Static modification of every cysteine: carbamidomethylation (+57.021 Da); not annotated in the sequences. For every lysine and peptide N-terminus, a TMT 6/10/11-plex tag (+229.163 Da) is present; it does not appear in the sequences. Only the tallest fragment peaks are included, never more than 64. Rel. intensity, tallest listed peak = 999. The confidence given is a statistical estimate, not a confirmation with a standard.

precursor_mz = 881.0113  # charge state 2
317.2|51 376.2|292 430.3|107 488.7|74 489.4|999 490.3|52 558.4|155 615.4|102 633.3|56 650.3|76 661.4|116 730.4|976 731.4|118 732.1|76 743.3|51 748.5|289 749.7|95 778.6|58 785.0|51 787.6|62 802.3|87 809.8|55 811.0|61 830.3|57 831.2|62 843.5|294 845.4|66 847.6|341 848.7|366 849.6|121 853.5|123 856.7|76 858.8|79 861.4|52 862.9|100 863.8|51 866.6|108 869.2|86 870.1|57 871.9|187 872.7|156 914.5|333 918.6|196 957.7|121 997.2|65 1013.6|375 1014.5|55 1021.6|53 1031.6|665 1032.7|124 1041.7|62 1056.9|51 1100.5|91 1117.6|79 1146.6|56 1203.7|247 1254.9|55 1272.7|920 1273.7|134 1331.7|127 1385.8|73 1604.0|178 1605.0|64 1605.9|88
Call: SLQGDLAVSGDIK
Est. probability: 0.99
Elemental formula: C71[13C]8H135N17[15N]2O25; Mass error: -0.3 ppm; Matched intensity: 69%; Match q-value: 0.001; Protein match: Neuroblast differentiation-associated protein AHNAK (AHNAK, Q09666); Neutral mass: 1760.008 Da
Labelled peaks: 489.4: y2 | 730.4: b5 | 1272.7: b11 | 1031.6: y8 | 1013.6: b8 | 847.6: y6 | 914.5: b7 | 843.5: b6 | 376.2: y1 | 748.5: y5 | 1203.7: y10 | 918.6: y7 | 871.9: precursor-H2O^2 | 558.4: b3 | 1273.7: b11 13C | 1331.7: y11 | 1032.7: y8 13C | 661.4: y4 | 430.3: b2 | 615.4: b4 | 749.7: y5 13C | 1100.5: b9 | 1385.8: b12 | 1146.6: y9 | 490.3: y2 13C | 317.2: b1

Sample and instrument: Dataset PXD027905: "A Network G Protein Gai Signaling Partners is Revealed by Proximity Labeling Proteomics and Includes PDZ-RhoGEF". The sample was taken from Homo sapiens. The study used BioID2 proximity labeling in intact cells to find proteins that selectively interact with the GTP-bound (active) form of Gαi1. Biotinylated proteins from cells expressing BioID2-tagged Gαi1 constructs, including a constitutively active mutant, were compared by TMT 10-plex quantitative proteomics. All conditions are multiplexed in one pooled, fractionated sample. For digestion, trypsin was used. Fragment spectra were generated by CID and measured on Orbitrap Fusion. Fragment m/z values are accurate only to about 0.5.